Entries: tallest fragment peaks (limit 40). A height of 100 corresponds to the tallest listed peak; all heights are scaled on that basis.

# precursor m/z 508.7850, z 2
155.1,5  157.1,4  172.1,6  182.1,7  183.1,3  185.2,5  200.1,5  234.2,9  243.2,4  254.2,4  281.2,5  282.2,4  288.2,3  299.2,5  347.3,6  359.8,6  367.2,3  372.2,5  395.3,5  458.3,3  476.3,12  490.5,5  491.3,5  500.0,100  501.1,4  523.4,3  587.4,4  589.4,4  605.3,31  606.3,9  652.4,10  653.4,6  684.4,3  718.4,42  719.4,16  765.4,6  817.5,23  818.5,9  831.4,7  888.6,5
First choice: QAVLEELSK (0.99)
Modifications: none
Calculated monoisotopic mass: 1015.5550 Da
Precursor error: +0.5 ppm
Matched intensity: 82%
Fragment ions: y2 234.2, y3 347.3, y4 476.3, y5 605.3, y6 718.4, y6 2+ 359.8, y7 817.5, y8 888.6, b2 200.1, b3 299.2, y4-H2O 458.3, y5-H2O 587.4, b2-H2O 182.1, b3-H2O 281.2, b4-NH3 395.3, b5-H2O 523.4, b6-H2O 652.4, b7-H2O 765.4, a2 172.1, precursor-H2O 2+ 500.0, y5 iso1 606.3, y6 iso1 719.4, y7 iso1 818.5

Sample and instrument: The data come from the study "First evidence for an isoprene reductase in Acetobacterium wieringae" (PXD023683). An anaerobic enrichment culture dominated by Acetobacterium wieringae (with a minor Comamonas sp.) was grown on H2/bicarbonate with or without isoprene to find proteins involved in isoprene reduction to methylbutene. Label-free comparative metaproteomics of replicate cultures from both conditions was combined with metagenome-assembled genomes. Recorded for this sample: organism: enrichment culture (Acetobacterium wieringae and Comamonas sp.); material: cells; medium: H2/bicarbonate minimal medium; treatment: isoprene; time: 10 days. The sample was digested using trypsin. The fragmentation method was HCD, and the measurements were made on Orbitrap Fusion Lumos. Low-resolution MS/MS; allow 0.5 m/z on fragment masses.